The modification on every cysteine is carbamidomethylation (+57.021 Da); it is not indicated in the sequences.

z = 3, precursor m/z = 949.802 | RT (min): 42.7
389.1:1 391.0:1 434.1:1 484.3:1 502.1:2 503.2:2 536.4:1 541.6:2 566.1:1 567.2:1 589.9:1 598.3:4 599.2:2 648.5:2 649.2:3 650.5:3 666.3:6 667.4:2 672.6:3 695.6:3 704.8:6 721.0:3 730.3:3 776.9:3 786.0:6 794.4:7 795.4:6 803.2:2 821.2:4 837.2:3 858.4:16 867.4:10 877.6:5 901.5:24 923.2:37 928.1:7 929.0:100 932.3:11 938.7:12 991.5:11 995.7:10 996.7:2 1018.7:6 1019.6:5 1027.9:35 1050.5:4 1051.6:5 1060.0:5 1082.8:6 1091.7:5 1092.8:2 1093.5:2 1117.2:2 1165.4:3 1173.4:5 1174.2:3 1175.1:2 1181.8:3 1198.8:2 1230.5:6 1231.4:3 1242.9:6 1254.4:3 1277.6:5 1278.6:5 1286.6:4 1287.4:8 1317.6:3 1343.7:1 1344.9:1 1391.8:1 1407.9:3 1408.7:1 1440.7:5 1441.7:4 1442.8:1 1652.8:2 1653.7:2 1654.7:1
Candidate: FKLNYKPQEEYPDLSKHNNHM(+15.99)AK - 98%
Mods: oxidation on M21
Monoisotopic mass: 2846.3810 Da
Backbone bonds with an ion: 9 of 22
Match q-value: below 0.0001
Neutral mass: 2846.384 Da
Residues the ladder does not order: F1-K2, L3-Y5, P7-E10, P12-D13, L14-S15, N18-K23
Ion assignments: 730.3: y6 | 867.4: y7 | 995.7: y8 | 786.0: y13^2 | 1027.9: y17^2 | 1091.7: y18^2 | 1286.6: y21^2 | 858.4: y21^3 | 666.3: b5 | 794.4: b6 | 1277.6: b10 | 1440.7: b11 | 721.0: b11^2 | 1652.8: b13 | 1050.5: b17-18^2 | 991.5: b16^2 or a8 | 667.4: b5 M+1 | 996.7: y8 M+1 | 1278.6: b10 M+1 | 1441.7: b11 M+1 | 1653.7: b13 M+1

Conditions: The proteins underwent trypsin digestion. MS2 resolution: low (0.5 m/z tolerance).